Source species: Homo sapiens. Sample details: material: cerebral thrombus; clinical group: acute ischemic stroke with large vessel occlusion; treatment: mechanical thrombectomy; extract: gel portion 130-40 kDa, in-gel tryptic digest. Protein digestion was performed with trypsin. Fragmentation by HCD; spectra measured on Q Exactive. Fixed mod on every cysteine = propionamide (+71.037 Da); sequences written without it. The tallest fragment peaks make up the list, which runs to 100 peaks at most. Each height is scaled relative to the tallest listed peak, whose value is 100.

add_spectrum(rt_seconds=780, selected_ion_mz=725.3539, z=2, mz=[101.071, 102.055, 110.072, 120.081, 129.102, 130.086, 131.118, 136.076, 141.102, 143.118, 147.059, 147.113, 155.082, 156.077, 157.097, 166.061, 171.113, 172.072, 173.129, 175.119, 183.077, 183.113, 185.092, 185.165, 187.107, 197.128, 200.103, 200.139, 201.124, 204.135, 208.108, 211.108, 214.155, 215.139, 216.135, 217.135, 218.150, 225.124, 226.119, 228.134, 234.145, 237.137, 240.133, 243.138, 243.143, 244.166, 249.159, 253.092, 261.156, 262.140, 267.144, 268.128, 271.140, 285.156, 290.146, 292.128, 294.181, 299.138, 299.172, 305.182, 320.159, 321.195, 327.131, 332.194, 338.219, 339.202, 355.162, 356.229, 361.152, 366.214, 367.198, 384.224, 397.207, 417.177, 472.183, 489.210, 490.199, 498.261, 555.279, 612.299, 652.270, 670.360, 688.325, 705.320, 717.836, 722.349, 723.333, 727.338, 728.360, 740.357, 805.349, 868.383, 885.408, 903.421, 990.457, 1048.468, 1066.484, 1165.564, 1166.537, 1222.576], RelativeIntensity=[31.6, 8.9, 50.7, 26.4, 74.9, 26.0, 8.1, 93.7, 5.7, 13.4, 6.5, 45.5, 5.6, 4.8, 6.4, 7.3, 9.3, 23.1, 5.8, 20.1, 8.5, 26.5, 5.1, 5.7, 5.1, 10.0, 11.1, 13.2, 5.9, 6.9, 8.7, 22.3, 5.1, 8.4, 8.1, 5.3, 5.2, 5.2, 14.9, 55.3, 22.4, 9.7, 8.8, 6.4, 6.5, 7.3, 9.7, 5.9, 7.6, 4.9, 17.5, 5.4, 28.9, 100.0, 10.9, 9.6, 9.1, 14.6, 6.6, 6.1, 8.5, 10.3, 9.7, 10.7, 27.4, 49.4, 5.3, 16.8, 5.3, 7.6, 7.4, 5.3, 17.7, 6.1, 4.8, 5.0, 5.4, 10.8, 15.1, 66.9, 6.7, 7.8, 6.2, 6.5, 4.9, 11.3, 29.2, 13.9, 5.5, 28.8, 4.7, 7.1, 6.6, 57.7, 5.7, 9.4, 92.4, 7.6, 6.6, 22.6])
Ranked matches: {"LNGVYYQGGTYSK": 0.99}
PTMs: none; Calculated monoisotopic mass: 1448.6936 Da; Bond coverage: 11 of 12; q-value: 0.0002; From protein: Fibrinogen gamma chain (FGG, P02679); Species: Homo sapiens; Peptide ends: one end was not made by the enzyme
Peak assignments: y1 147.113, y2 234.145, y3 397.207, y4 498.261, y5 555.279, y6 612.299, y7 740.357, y8 903.421, y9 1066.484, y11 1222.576, b2 228.134, b3 285.156, b4 384.224, y1-H2O 129.102, y1-NH3 130.086, y2-H2O 216.135, y7-H2O 722.349, y7-NH3 723.333, y8-H2O 885.408, y9-H2O 1048.468, b2-NH3 211.108, b3-H2O 267.144, b3-NH3 268.128, b4-H2O 366.214, b4-NH3 367.198, a2 200.139, a4 356.229, GV internal 157.097, NG internal 172.072, NGV internal 271.140, YQ internal 292.128, YY-CO internal 299.138, GVY internal 320.159, YY internal 327.131, immonium Q 101.071, immonium Y 136.076